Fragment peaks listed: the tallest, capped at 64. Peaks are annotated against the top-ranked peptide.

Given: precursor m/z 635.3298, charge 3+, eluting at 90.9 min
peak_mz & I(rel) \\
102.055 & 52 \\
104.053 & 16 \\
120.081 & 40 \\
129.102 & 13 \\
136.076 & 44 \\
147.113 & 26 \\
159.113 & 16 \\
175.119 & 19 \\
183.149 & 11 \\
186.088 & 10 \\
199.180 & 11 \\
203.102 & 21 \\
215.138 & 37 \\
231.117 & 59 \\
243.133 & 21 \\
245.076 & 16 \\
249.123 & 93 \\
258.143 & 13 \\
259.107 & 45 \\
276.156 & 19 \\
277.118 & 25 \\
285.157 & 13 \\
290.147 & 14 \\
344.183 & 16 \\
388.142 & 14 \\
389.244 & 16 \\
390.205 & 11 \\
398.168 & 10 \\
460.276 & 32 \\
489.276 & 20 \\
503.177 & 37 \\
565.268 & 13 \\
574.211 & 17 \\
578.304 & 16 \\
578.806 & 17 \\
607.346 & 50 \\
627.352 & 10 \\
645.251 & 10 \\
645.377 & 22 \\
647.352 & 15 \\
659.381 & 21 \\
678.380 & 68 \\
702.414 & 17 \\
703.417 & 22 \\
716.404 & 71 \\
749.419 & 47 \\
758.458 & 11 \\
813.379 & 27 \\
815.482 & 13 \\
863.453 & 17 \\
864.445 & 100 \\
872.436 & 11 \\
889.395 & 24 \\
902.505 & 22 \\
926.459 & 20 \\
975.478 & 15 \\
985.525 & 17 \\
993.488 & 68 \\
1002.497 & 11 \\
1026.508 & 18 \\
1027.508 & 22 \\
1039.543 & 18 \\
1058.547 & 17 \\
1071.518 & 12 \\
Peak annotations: 175.119 -> y(1) +R; 390.205 -> y(3) +TN; 489.276 -> y(4) +V; 659.381 -> y(6) +GI; 716.404 -> y(7) +G; 815.482 -> y(8) +V; 902.505 -> y(9) +S; 889.395 -> b(9); 120.081 -> immonium F; 136.076 -> immonium Y
ID: GYHGVNFGGISVGGIVTNR (confidence 0.90)
Chemical formula: C84H130N26O25
Calculated mass: 1902.9700 Da
Share of listed intensity explained: 17%
Order not shown by the fragments: G1-G9, G14-I15, T17-N18
Further peaks fit a co-eluting peptide: EFEDAAFALEK, charge 2, m/z 635.30; its peaks: 147.113 -> y(1); 276.156 -> y(2); 277.118 -> b(2); 460.276 -> y(4); 607.346 -> y(5); 678.380 -> y(6); 749.419 -> y(7); 864.445 -> y(8); 993.488 -> y(9)

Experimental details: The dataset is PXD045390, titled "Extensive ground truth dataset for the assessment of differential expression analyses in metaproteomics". Proteins were digested with trypsin. Fragmentation by HCD; spectra measured on Orbitrap Exploris 480.